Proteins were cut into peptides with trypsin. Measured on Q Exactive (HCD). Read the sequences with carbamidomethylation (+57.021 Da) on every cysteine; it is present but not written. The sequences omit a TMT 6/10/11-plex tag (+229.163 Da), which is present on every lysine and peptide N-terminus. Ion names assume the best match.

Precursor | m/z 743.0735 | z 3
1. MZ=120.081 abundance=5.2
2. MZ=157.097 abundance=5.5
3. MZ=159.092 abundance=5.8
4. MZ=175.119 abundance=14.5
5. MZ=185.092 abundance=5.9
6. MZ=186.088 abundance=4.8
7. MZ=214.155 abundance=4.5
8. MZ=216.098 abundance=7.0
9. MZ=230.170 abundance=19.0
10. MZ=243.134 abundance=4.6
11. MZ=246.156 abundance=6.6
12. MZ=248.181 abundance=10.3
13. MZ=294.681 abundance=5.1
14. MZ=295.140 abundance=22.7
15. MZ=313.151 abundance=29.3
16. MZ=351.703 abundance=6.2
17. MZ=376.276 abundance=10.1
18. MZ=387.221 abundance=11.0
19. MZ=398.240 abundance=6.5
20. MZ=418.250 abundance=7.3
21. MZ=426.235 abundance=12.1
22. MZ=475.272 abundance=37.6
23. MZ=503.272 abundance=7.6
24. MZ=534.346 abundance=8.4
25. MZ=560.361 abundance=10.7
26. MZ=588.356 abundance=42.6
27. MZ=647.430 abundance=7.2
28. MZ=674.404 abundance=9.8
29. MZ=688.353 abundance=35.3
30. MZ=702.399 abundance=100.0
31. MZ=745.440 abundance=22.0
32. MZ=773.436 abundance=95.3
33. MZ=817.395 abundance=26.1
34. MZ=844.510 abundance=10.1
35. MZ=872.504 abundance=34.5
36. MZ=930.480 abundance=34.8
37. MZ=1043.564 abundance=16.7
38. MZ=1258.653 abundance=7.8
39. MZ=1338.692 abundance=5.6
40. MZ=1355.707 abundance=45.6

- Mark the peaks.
  internal-PS-CO 157.097
imm. W 159.092
y(1) 175.119
internal-PS 185.092
internal-NA 186.088
internal-SQ 216.098
intact tag 230.170
internal-LE 243.134
y(2) 246.156
internal-PSQ-H2O 295.140
internal-PSQ 313.151
internal-LNAV 398.240
b(2) 418.250
internal-PSQI 426.235
b(3) 475.272
y(4) 503.272
a(4) 560.361
b(4) 588.356
a(5) 674.404
y(6) 688.353
b(5) 702.399
a(6) 745.440
b(6) 773.436
y(7) 817.395
a(7) 844.510
b(7) 872.504
y(8) 930.480
y(9) 1043.564
y(11) 1258.653
y(12)-NH3 1338.692
y(12) 1355.707

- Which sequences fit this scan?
  STGLNAVPSQILEGQWAAR (confidence 99%)

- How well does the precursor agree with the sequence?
  Referenced to the computed m/z of 743.0726, the error is +1.2 ppm.

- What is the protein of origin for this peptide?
  Integrin alpha-V (ITGAV, P06756), residues 410 to 428.